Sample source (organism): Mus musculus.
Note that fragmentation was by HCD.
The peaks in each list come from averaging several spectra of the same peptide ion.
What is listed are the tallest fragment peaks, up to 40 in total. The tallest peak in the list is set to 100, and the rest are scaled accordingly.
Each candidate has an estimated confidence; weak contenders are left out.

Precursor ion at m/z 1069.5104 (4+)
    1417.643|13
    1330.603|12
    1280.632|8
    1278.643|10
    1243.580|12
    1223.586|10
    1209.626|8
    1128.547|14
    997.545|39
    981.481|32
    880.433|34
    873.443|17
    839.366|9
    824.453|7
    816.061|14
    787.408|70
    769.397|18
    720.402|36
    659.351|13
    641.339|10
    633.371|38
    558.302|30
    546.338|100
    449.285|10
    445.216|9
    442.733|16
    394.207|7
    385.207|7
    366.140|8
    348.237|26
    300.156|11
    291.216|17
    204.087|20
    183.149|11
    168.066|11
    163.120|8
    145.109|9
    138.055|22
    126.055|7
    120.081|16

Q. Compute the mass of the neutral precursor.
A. 4274.012 Da, which is the difference m/z − 1.00728 multiplied by 4.

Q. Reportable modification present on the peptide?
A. Yes, it has an iTRAQ 4-plex tag on the N-terminus, phosphorylation on S11, an iTRAQ 4-plex tag on K13, carbamidomethylation on C30 and an iTRAQ 4-plex tag on K36.

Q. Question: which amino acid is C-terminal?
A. Lysine [K].

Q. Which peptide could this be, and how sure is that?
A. (+144.10)-NEGITQPLPDS(+79.97)PK(+144.10)PMGTDQAIDALSSDFTC(+57.02)SSPTGK(+144.10) [99%]

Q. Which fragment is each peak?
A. 120.081 [imm F], 145.109 [intact tag], 291.216 [y1], 300.156 [int(EGI)], 348.237 [y2], 445.216 [b3], 449.285 [y3], 546.338 [y4], 558.302 [b4], 633.371 [y5], 641.339 [b5-H2O], 659.351 [b5], 720.402 [y6], 769.397 [b6-H2O], 787.408 [b6], 824.453 [b13-H3PO4(2+)], 873.443 [b13(2+)], 880.433 [y7], 981.481 [y8], 997.545 [b8], 1128.547 [y9], 1209.626 [b10], 1223.586 [b20(2+)], 1243.580 [y10], 1278.643 [b11-H3PO4], 1330.603 [y11], 1417.643 [y12]